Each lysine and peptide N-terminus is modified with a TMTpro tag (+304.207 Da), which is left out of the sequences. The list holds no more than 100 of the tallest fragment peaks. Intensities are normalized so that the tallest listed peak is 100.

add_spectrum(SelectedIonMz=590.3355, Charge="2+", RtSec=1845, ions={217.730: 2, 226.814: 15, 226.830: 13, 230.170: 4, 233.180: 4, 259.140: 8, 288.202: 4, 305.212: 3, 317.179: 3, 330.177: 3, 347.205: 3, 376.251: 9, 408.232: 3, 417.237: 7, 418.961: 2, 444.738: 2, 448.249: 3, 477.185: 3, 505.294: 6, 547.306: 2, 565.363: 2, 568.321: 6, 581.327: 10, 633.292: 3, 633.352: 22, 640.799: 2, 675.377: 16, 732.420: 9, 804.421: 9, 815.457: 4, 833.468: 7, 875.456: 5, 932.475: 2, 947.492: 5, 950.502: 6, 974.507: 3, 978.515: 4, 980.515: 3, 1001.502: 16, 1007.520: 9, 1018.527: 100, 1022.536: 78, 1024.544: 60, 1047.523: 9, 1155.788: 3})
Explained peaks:
* 347.205 = y(3) +ATR
* 448.249 = y(4) +T
* 675.377 = y(6) +QV
* 804.421 = y(7) +E
* 376.251 = b(1) +A
* 505.294 = b(2) +E
* 633.352 = b(3) +Q
* 732.420 = b(4) +V
* 833.468 = b(5) +T
* 259.140 = y(2)-NH3
* 330.177 = y(3)-NH3
* 815.457 = b(5)-H2O
* 581.327 = prec-H2O(2+)
* 305.212 = tag ion
Rank 1: AEQVTATR
Chance of being right: 99%
Modifications: only the fixed ones | Molecular formula: C43[13C]7H87N13[15N]2O17 | Intensity explained: 23% | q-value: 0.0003 | Protein match: histidine kinase (Bd1828, Q6MM20) | Position in protein: 492-499 | Species: Bdellovibrio bacteriovorus | Order taken from the database: A6-R8

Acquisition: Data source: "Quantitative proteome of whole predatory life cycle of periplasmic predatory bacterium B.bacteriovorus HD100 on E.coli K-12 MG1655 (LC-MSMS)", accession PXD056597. The specimen is from Bdellovibrio bacteriovorus HD100. Experimental condition: strain: HD100 and K-12 MG1655; material: cell pellet; genotype: wild type; medium: Ca/HEPES buffer. Peptides were generated by digestion with trypsin. MS/MS acquired on Orbitrap Fusion Lumos.